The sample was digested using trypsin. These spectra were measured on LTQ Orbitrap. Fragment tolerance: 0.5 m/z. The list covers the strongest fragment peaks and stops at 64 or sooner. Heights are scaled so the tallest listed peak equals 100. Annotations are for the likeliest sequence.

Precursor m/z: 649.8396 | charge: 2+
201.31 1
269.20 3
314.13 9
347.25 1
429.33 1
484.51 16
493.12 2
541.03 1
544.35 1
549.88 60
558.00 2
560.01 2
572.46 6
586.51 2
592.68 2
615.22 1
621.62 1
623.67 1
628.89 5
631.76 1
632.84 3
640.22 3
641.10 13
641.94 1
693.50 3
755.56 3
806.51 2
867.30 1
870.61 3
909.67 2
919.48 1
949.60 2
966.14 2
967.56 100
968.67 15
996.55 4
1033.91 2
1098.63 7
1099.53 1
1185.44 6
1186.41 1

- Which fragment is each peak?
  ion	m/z
y6	755.56
y7 +D	870.61
y8 +P	967.56
y8++	484.51
y9 +M	1098.63
y9++	549.88
y10 +S	1185.44
b7	806.51
b3-H2O	314.13
p-H2O++	641.10
y8 isotope	968.67
y9 isotope	1099.53
y10 isotope	1186.41

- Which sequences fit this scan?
  ISMPDFDLNLK[Label:13C(6)] (99%)

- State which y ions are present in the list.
  y6, y7, y8, y9 and y10.